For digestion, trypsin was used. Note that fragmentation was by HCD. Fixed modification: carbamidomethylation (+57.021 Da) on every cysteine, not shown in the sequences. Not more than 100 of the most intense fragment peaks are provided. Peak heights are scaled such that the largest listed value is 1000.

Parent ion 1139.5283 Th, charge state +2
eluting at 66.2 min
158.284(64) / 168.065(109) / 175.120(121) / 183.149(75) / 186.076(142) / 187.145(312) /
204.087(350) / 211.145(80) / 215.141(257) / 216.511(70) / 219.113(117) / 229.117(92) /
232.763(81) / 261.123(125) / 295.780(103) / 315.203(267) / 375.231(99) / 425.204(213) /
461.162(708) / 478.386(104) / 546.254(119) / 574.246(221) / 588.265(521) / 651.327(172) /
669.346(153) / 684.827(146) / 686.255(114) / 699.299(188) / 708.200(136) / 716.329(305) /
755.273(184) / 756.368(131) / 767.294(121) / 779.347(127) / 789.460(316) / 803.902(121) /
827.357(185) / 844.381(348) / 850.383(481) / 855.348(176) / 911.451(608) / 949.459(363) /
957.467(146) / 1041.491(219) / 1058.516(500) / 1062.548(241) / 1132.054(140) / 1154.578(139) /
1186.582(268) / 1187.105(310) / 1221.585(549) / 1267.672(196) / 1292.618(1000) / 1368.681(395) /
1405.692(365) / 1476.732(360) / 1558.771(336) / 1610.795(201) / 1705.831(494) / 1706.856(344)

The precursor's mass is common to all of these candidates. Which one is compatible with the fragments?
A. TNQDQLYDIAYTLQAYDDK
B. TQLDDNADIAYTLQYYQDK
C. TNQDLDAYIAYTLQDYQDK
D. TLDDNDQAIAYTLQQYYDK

Choice D (TLDDNDQAIAYTLQQYYDK). b and y ions with a match: 0 for A, 8 for B, 1 for C and 11 for D.

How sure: 0.99
Marked peaks: 425.204 is y(3) | 588.265 is y(4) | 716.329 is y(5) | 844.381 is y(6) | 957.467 is y(7) | 1058.516 is y(8) | 1221.585 is y(9) | 1292.618 is y(10) | 1405.692 is y(11) | 1476.732 is y(12) | 215.141 is b(2) | 699.299 is y(5)-NH3 | 827.357 is y(6)-NH3 | 1041.491 is y(8)-NH3 | 855.348 is b(8)-H2O | 187.145 is a(2)